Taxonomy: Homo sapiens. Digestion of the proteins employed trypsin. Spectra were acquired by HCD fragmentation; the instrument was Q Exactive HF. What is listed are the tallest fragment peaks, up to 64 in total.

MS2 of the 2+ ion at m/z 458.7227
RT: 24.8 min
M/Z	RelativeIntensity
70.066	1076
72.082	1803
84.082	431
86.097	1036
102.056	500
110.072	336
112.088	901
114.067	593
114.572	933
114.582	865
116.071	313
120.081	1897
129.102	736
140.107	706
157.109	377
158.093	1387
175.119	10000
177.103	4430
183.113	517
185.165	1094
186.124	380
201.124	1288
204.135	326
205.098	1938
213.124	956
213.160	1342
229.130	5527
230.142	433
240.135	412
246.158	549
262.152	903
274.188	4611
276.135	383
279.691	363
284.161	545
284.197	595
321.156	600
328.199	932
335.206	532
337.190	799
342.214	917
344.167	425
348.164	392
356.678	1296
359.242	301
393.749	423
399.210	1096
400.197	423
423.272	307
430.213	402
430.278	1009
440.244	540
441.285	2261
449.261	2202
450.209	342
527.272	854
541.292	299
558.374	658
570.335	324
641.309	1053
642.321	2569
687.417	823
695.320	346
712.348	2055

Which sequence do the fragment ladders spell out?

The precursor at m/z 458.7227, charge 2+, has a neutral mass of 915.431 Da.

y series (read from the C-terminus; start 19.018, water plus a proton):
y1 175.119: +156.101 = R
y2 262.152: +87.033 = S
y3 399.210: +137.058 = H
y4 527.272: +128.062 = Q
y5 641.309: +114.037 = N
y6 712.348: +71.039 = A
Interval from the last y ion to the full peptide (MH+): 204.09 = a gap consistent with F + G

b series | from N-terminus | start H+ (1.007):
b2 205.098: +204.091 = a gap consistent with F + G
b3 276.135: +71.037 = A

Together the steps give <204.091>ANQHSR, with each open stretch written as its mass.

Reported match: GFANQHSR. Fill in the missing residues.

204.091 Da is GF, whose residues add up to 204.090.
The peptide's calculated mass is 915.431 Da.

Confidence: near certain, 99%
Ion assignments:
m/z 175.12: y1
m/z 177.10: a2
m/z 712.35: y6
m/z 205.10: b2
m/z 120.08: Imm-F
m/z 158.09: y1-NH3
m/z 356.68: y6++
m/z 399.21: y3
m/z 641.31: y5
m/z 262.15: y2
m/z 112.09: Imm-R-NH3
m/z 527.27: y4
m/z 321.16: y5++
m/z 430.21: y7++
m/z 348.16: y6-NH3++
m/z 276.14: b3
m/z 157.11: y1-H2O
m/z 695.32: y6-NH3
m/z 450.21: p-NH3++
m/z 110.07: Imm-H